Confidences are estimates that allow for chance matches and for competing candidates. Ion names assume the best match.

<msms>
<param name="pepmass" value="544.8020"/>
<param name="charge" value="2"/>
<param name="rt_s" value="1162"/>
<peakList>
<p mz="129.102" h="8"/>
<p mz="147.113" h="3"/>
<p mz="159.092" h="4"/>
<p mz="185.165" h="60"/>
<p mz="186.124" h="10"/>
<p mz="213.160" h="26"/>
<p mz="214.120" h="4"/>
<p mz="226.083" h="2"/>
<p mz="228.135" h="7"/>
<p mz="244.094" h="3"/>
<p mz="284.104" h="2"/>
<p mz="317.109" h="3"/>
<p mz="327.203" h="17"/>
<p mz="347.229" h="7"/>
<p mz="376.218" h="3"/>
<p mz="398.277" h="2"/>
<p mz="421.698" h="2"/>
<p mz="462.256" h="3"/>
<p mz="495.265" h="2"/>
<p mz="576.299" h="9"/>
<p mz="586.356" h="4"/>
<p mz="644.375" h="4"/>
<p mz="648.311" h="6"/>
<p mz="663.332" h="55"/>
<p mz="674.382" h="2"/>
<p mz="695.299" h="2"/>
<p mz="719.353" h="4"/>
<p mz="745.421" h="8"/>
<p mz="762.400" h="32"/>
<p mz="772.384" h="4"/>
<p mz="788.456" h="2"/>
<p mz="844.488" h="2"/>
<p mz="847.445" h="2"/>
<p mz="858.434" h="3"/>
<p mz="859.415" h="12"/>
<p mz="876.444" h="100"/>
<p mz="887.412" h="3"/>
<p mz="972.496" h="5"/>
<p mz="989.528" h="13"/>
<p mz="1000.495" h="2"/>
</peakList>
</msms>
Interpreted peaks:
mz,ion
147.113,y1
347.229,y3
462.256,y4
576.299,y5
663.332,y6
762.400,y7
876.444,y8
989.528,y9
495.265,y9++
213.160,b2
327.203,b3
129.102,y1-H2O
858.434,y8-H2O
859.415,y8-NH3
972.496,y9-NH3
185.165,a2
186.124,NV-CO internal
214.120,NV internal
228.135,LN internal
317.109,SND internal
Proposed peptide: VLNVSNDSLK
Reliability: confident
Lower-ranked matches: nothing close
Chemical formula: C46H81N13O17; Monoisotopic mass: 1087.5873 Da; Mass error: +1.9 ppm; Bond coverage: 8 of 9; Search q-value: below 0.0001; From protein: Electron transfer flavoprotein alpha subunit (Celly_1954, F0RD75); Taxon: Cellulophaga lytica

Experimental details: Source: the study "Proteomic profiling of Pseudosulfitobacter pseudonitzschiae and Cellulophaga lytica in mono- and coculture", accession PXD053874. Species in the dataset: Cellulophaga lytica and Pseudosulfitobacter pseudonitzschiae. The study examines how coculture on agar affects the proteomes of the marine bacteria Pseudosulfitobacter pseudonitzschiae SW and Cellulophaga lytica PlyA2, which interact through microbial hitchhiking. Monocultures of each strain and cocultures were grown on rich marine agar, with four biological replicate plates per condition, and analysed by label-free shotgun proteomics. Proteins were subjected to digestion with trypsin. Run on Orbitrap Exploris 480, fragmented with HCD.